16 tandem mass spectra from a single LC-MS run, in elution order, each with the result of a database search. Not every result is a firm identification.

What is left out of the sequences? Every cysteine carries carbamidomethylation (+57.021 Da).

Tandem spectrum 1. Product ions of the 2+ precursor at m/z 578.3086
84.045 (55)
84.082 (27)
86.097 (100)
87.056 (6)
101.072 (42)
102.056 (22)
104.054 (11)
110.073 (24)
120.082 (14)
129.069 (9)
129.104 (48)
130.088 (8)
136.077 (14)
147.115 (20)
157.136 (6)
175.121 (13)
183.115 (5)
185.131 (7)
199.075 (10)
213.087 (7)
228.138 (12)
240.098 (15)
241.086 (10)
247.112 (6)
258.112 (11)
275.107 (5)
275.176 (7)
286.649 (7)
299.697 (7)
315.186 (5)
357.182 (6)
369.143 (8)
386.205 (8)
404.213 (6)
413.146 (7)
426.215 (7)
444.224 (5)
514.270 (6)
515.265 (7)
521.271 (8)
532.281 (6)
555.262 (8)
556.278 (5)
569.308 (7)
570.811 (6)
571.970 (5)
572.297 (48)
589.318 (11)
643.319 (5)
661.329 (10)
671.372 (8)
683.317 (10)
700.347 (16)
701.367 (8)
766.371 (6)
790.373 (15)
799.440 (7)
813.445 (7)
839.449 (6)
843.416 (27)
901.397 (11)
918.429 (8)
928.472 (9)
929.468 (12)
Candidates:
#1 LNEQVPHYR - possible
Peak labels: immonium E-H2O (84.045); immonium L/I (86.097); immonium N (87.056); immonium Q (101.072); immonium E (102.056); immonium H (110.073); immonium Y (136.077); y1 (175.121); b2 (228.138); y4^2+ (286.649); b3 (357.182); parent-H2O^2+ (569.308); y4 (572.297); y5 (671.372); y6 (799.440); y7 (928.472)

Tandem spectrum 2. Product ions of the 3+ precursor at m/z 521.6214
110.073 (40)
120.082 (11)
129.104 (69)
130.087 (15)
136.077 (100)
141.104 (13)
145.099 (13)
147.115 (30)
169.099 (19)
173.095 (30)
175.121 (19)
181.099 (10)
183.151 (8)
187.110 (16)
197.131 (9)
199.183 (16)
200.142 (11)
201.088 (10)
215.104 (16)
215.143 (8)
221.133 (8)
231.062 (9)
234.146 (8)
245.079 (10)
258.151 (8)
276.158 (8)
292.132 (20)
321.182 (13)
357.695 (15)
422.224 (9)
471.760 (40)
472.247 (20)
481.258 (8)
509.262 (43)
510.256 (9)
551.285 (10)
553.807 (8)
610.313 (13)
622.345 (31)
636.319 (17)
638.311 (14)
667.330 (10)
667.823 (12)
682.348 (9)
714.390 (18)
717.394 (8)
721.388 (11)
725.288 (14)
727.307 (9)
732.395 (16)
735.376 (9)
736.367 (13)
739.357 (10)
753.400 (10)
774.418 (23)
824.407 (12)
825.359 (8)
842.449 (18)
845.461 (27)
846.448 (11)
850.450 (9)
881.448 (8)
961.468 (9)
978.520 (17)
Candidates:
#1 VDELKQEVISTSSK - confident
Calculated mass: 1561.8199 Da
From protein: Small ribosomal subunit protein RACK1 (RACK1, P63244)
Taxon: Homo sapiens
Order not fixed by the main ion series: E3-L4, E7-V8
Peak labels: y1-H2O (129.104); y1-NH3 (130.087); y1 (147.115); a2 (187.110); b2 (215.104); y2 (234.146); y3 (321.182); y4 (422.224); y9-NH3^2+ (481.258); y5 (509.262); y10^2+ (553.807); y6 (622.345); y13^2+ (732.395); b7-H2O (824.407); y8 (850.450); y9-NH3 (961.468); y9 (978.520)

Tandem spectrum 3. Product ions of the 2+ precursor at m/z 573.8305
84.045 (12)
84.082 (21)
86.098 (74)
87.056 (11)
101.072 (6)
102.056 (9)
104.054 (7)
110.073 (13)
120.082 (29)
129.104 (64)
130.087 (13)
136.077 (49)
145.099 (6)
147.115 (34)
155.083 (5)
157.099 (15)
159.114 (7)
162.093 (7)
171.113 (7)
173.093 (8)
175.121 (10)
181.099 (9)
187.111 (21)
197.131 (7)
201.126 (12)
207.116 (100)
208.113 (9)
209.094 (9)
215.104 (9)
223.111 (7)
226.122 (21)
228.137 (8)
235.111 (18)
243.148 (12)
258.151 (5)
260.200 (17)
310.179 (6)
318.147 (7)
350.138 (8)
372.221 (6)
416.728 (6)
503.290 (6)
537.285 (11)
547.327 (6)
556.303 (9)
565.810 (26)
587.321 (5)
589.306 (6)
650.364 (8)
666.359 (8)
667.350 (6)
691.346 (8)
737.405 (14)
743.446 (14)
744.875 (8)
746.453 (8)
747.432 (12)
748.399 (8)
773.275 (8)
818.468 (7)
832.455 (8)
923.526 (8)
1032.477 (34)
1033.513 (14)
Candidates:
#1 GVATAADTLVTK - likely
Peak labels: immonium K-NH3 (84.082); immonium L/I (86.098); a2 (129.104); y1-NH3 (130.087); y1 (147.115); b2 (157.099); b3 (228.137); y7 (747.432); y8 (818.468)

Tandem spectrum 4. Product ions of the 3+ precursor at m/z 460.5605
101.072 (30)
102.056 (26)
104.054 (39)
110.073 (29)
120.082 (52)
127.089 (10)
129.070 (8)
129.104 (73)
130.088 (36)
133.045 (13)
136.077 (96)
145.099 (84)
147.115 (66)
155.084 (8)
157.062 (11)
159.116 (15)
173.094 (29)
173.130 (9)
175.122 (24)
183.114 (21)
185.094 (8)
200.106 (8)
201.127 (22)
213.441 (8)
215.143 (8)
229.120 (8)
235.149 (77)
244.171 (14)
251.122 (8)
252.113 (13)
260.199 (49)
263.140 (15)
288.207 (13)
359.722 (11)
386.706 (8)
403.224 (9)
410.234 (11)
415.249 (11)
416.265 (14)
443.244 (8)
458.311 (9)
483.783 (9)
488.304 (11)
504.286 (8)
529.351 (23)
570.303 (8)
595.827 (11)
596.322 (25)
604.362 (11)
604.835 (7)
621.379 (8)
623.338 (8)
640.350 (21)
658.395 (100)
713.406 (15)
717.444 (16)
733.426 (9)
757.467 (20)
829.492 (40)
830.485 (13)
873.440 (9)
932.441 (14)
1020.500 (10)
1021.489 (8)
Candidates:
#1 EVMFCTLNTHK - likely
Peak labels: a1 (102.056); immonium M (104.054); immonium H (110.073); immonium F (120.082); y1-H2O (129.104); y1-NH3 (130.088); immonium C(cam) (133.045); y1 (147.115); a2 (201.127); b2 (229.120); y6 (713.406); y7 (873.440); y8 (1020.500)

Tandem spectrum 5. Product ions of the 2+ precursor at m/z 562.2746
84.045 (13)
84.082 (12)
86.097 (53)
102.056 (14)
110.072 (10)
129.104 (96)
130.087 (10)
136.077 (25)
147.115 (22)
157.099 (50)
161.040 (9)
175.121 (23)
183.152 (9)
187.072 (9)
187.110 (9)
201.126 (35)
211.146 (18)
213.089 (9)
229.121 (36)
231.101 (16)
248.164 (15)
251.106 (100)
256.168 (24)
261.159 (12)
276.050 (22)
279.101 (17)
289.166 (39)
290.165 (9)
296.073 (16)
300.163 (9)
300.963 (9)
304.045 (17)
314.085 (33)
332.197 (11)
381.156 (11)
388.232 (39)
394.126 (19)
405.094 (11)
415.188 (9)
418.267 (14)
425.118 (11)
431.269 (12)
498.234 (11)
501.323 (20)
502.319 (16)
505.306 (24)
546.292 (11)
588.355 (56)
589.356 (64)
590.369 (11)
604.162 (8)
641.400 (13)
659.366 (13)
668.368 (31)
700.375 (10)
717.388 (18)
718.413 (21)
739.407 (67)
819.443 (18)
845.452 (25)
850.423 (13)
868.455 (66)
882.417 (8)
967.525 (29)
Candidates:
#1 DYDALDVANK - confident
Calculated mass: 1122.5193 Da
From protein: Large ribosomal subunit protein uL23 (RPL23A, P62750)
Taxon: Homo sapiens
Order not fixed by the main ion series: D1-Y2
Peak labels: immonium K-NH3 (84.082); immonium L/I (86.097); y1-H2O (129.104); y1-NH3 (130.087); immonium Y (136.077); y1 (147.115); a2 (251.106); y2 (261.159); b2 (279.101); y3 (332.197); b3 (394.126); int(DALD) (415.188); y4 (431.269); y5 (546.292); y6 (659.366); y8 (845.452)

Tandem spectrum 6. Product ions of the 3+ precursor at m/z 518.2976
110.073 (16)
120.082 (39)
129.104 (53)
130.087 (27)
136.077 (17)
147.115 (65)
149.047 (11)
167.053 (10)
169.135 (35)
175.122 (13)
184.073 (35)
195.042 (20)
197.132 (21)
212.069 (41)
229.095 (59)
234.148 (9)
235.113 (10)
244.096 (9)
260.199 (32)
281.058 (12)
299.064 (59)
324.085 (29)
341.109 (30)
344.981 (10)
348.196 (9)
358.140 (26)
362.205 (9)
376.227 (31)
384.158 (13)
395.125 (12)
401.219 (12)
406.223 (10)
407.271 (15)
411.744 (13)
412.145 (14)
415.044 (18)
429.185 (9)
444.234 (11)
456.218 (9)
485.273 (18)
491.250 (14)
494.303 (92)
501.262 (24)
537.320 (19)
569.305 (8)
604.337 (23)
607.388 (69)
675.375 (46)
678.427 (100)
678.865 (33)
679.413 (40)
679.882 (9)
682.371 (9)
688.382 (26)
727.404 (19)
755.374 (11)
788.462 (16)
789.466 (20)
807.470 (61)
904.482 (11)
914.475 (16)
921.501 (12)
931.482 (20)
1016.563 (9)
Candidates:
#1 VPPDKDLLALEQSK - confident
Calculated mass: 1551.8508 Da
From protein: Pyruvate dehydrogenase phosphatase regulatory subunit, mitochondrial (PDPR, Q8NCN5)
Taxon: Homo sapiens
Order not fixed by the main ion series: P3-K5, D6-L7
Peak labels: y1-H2O (129.104); y1-NH3 (130.087); y1 (147.115); a2 (169.135); b2 (197.132); y2 (234.148); y3 (362.205); int(PDKD) (456.218); y13^3+ (485.273); y4 (491.250); b5 (537.320); y5 (604.337); y6 (675.375); y13^2+ (727.404); y7 (788.462); y9 (1016.563)

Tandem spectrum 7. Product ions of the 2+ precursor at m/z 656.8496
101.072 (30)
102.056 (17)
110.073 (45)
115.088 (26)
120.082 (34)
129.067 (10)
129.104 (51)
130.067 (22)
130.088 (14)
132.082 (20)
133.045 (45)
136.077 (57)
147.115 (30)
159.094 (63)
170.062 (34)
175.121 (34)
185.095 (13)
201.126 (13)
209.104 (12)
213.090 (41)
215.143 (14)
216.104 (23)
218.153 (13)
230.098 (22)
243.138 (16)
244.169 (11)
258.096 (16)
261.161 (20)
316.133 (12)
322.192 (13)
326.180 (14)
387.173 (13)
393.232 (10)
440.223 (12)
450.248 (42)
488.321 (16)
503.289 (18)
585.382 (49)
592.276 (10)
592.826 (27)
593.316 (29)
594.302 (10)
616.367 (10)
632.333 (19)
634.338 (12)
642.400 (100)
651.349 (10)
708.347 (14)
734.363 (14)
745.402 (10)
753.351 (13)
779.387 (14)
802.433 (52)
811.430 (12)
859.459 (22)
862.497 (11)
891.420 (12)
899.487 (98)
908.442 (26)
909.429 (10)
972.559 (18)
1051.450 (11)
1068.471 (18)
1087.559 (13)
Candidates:
#1 GAPDINIEGLDAK - probable
Calculated mass: 1311.6670 Da
From protein: Neuroblast differentiation-associated protein AHNAK (AHNAK, Q09666)
Taxon: Homo sapiens
Order not fixed by the main ion series: G1-A2, G9-D11
Peak labels: a2 (101.072); immonium E (102.056); b2 (129.067); y1-H2O (129.104); y1-NH3 (130.088); y1 (147.115); y2-NH3 (201.126); y2 (218.153); y5 (503.289); y11^2+ (592.826); y6 (632.333); y7 (745.402); y8 (859.459); y9 (972.559); y10 (1087.559)

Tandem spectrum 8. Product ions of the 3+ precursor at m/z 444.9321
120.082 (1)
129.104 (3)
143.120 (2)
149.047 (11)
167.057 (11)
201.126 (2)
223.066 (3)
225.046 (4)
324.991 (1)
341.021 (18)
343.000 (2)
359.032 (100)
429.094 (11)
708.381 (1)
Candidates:
#1 GLLEVLGPHLER - possible
Peak labels: a2 (143.120); y6 (708.381)

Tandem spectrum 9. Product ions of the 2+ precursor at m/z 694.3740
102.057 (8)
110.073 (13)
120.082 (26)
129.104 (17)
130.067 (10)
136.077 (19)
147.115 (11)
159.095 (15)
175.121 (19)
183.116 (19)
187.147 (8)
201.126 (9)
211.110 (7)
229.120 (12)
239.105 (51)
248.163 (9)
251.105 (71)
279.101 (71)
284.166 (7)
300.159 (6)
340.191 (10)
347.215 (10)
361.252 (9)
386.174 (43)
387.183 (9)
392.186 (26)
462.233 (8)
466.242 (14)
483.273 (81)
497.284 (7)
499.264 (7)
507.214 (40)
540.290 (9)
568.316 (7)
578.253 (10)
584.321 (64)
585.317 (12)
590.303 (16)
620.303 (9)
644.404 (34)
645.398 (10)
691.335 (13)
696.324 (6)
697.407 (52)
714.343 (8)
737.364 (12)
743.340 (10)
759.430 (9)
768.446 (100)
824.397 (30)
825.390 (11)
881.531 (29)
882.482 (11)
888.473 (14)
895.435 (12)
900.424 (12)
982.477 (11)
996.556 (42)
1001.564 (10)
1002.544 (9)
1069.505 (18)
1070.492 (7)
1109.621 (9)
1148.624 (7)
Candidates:
#1 DYLDIAITPPNR - confident
Calculated mass: 1386.7143 Da
From protein: Histone deacetylase complex subunit SAP18 (SAP18, O00422)
Taxon: Homo sapiens
Order not fixed by the main ion series: D1-Y2, P9-N11
Peak labels: immonium Y (136.077); y1 (175.121); int(LD-CO) (201.126); int(LD) (229.120); a2 (251.105); b2 (279.101); int(DIA) (300.159); b3 (392.186); y4-NH3 (466.242); y4 (483.273); b4 (507.214); y5 (584.321); b5 (620.303); b6 (691.335); y6 (697.407); y7 (768.446); y8 (881.531); y9 (996.556)

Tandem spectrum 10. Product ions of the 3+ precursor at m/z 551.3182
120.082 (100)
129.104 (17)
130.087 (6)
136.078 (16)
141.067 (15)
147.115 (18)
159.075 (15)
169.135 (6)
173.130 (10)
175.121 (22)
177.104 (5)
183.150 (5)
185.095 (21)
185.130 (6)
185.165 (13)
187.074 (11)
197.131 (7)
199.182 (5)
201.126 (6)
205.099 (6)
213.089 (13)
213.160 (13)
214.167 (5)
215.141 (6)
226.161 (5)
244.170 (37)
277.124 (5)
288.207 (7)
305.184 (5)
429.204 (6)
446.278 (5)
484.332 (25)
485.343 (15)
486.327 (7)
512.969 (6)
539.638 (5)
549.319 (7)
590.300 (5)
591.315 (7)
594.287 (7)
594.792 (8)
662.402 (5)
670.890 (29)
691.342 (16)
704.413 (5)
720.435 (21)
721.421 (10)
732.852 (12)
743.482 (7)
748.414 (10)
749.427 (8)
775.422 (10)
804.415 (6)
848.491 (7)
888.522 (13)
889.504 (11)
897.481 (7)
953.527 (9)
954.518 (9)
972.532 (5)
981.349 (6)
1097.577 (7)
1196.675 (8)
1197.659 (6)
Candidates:
#1 DPVLRPGILGNFEPK - probable
Calculated mass: 1650.9093 Da
From protein: N-acetylgalactosaminyltransferase 7 (GALNT7, Q86SF2)
Taxon: Homo sapiens
Order not fixed by the main ion series: L4-I8, G10-E13
Peak labels: immonium F (120.082); y1-H2O (129.104); y1-NH3 (130.087); y1 (147.115); a2 (185.095); b2 (213.089); y2 (244.170); y14^3+ (512.969); y12^2+ (670.890); y6 (691.342); y13^2+ (720.435); y7 (804.415); b8 (848.491)

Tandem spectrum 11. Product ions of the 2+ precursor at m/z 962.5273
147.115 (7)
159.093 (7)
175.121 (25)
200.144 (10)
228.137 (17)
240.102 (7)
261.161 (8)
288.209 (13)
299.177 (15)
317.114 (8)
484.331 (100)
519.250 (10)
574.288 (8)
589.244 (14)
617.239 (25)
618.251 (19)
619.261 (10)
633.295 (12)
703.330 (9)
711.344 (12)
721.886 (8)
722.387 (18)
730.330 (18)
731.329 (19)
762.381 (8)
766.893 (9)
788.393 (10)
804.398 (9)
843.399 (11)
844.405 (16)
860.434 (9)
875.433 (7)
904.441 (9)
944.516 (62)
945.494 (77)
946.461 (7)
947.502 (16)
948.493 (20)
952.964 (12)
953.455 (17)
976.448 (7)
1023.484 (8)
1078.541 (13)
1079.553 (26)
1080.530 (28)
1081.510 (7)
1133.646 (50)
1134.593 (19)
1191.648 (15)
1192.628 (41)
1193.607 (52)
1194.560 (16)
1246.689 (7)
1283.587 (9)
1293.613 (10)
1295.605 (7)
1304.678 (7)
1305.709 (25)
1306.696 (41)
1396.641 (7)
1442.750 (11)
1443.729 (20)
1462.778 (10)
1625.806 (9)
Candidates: no peptide assigned

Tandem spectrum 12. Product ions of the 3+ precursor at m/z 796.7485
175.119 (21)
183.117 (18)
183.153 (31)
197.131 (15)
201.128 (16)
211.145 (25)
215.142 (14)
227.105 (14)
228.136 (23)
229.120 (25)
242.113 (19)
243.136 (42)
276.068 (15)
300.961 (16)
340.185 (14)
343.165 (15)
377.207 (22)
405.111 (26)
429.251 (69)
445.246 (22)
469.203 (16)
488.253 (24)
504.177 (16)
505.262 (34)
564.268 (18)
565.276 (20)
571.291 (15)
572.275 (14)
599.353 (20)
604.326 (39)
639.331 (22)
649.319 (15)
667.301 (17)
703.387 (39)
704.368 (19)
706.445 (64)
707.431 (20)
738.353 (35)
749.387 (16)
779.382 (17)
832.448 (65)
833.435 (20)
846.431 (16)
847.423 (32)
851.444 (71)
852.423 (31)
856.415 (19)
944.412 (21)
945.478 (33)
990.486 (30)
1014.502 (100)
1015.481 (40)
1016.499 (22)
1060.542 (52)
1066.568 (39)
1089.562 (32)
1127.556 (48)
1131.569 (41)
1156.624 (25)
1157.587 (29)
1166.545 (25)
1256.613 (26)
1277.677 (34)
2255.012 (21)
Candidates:
#1 ASIEHEALYLEADLEVVQTEK at M+1 - confident
Calculated mass: 2386.1904 Da
From protein: Centromere protein F (CENPF, P49454)
Taxon: Homo sapiens
Order not fixed by the main ion series: A1-E6, L8-Y9, D13-L14, T19-K21
Peak labels: y3 (377.207); y4 (505.262); y5 (604.326); b6 (667.301); y6 (703.387); b7 (738.353); y7 (832.448); b9 (1014.502); y9 (1060.542); b10 (1127.556); y10 (1131.569); b11 (1256.613)

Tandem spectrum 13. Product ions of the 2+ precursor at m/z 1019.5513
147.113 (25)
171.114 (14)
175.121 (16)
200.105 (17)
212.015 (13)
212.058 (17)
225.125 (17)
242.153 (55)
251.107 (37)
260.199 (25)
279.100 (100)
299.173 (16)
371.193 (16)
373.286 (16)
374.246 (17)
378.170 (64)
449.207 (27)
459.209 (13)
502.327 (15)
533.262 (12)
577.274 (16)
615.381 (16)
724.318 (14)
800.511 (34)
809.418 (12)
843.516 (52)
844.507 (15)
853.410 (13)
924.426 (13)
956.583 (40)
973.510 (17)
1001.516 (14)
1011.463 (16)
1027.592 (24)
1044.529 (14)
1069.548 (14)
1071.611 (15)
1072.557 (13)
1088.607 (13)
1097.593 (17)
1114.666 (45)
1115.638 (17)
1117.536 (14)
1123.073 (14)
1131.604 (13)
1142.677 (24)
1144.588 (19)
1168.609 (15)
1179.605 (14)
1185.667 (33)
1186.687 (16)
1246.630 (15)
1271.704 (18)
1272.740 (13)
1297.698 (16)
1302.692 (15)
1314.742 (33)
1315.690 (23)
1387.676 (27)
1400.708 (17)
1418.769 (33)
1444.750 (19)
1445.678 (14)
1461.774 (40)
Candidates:
#1 DYVAQFEASALGK(carb)QLNLK - probable
Calculated mass: 2037.0531 Da
From protein: Apolipoprotein A-I (APOA1, P15497)
Taxon: Bos taurus
Order not fixed by the main ion series: D1-Y2, E7-A8, G12-K13, Q14-L15
Peak labels: y1 (147.113); int(ALG) (242.153); a2 (251.107); y2 (260.199); b2 (279.100); int(VAQ) (299.173); y3 (374.246); b3 (378.170); b4 (449.207); b5 (577.274); y5 (615.381); b6 (724.318); y7 (843.516); b8 (924.426); y8 (956.583); b9 (1011.463); y10 (1114.666); y12-NH3 (1297.698); y12 (1314.742)

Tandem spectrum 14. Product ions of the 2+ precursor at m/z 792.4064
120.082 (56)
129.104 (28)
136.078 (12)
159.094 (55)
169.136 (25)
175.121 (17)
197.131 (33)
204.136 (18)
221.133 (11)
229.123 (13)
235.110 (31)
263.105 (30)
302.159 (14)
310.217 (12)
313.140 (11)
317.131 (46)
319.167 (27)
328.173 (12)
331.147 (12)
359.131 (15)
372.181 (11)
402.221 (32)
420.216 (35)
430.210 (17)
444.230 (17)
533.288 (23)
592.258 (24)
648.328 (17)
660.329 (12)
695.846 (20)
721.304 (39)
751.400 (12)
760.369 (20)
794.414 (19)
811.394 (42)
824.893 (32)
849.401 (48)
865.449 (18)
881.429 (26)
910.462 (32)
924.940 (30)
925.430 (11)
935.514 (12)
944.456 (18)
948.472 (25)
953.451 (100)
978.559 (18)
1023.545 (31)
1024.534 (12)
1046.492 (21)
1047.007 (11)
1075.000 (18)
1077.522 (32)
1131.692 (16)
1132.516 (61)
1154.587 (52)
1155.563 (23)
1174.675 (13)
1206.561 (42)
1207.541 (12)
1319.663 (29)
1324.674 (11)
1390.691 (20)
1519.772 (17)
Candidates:
#1 GAMGIMLVYDITN(deam)GK - confident
Calculated mass: 1582.7735 Da
From protein: Ras-related protein Rab-10 (RAB10, P61026)
Taxon: Homo sapiens
Order not fixed by the main ion series: G1-M3, D10-I11, G14-K15
Peak labels: y1-H2O (129.104); immonium Y (136.078); y2 (204.136); int(MGI) (302.159); b4 (317.131); y3 (319.167); a5 (402.221); y4 (420.216); b5 (430.210); y6 (648.328); y7 (811.394); y8 (910.462); y9 (1023.545); y10 (1154.587); y12 (1324.674)

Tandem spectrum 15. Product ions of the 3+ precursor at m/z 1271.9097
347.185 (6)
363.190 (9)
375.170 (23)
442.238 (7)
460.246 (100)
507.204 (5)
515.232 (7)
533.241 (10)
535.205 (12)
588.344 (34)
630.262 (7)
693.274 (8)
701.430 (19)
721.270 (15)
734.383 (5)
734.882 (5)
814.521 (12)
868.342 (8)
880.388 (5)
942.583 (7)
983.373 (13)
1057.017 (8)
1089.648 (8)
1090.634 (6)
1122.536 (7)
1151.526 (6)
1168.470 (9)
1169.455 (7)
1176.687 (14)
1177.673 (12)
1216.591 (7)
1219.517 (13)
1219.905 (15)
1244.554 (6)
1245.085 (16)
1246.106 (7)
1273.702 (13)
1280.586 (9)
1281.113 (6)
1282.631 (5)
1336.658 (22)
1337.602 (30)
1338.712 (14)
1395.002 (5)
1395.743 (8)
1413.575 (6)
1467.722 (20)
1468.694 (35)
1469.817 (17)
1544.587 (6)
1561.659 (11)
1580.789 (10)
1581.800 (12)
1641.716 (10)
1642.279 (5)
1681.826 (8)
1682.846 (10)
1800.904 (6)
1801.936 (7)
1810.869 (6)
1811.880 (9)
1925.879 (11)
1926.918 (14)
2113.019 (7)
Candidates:
#1 SAPNYCGEFDNAGGMMSVDETLMCSFQILKPSEK - probable
Calculated mass: 3812.6500 Da
From protein: Serine/threonine-protein phosphatase PP1-beta catalytic subunit (PPP1CB, P62140)
Taxon: Homo sapiens
Order not fixed by the main ion series: S1-Y5, G7-L22, M23-C24, S32-K34
Peak labels: y3 (363.190); int(PNY) (375.170); y4-H2O (442.238); y4 (460.246); b5-H2O (515.232); b5 (533.241); int(PNYC) (535.205); y5 (588.344); b6 (693.274); y6 (701.430); int(PNYCGE) (721.270); y12^2+ (734.383); y12^2+ M+1 (734.882); y7 (814.521); y8 (942.583); y9 (1089.648); y10 (1176.687); y12 (1467.722)

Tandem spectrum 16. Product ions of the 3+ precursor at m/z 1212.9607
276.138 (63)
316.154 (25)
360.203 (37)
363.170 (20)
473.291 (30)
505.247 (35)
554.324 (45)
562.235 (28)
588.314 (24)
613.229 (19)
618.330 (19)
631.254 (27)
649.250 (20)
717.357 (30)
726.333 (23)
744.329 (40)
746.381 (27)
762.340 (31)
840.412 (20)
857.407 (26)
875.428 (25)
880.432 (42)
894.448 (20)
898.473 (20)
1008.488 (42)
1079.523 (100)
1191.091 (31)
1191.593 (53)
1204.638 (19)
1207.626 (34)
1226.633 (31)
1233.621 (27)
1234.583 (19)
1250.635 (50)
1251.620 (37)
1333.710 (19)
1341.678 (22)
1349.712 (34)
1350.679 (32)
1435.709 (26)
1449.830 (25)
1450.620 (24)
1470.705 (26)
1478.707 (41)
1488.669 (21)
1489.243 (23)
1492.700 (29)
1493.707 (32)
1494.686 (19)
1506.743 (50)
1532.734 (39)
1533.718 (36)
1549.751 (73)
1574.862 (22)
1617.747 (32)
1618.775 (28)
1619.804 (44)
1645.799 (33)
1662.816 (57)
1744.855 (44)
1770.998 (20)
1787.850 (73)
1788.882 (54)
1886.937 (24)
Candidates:
#1 FQSAAIGALQEASEAYLVGLFEDTNLCAIHAK(carb)R - unlikely
Peak labels: b2 (276.138); b3 (363.170); b5 (505.247); y4 (554.324); b6 (618.330); b8 (746.381); y14-NH3^2+ (857.407); y15^2+ (894.448); y7 (898.473); y10 (1226.633); y11 (1341.678); y12 (1470.705); b16-H2O (1619.804); y15 (1787.850); y16 (1886.937)

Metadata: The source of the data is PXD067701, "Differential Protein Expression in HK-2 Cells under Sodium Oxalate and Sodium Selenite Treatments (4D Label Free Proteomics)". Sample: Homo sapiens. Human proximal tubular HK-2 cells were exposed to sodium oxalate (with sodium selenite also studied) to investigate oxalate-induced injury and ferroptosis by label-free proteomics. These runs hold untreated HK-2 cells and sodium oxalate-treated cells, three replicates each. Recorded for this sample: strain: HK-2; material: cells; treatment: sodium oxalate. Protein digestion was performed with trypsin. Instrument: Q Exactive (fragmentation by HCD).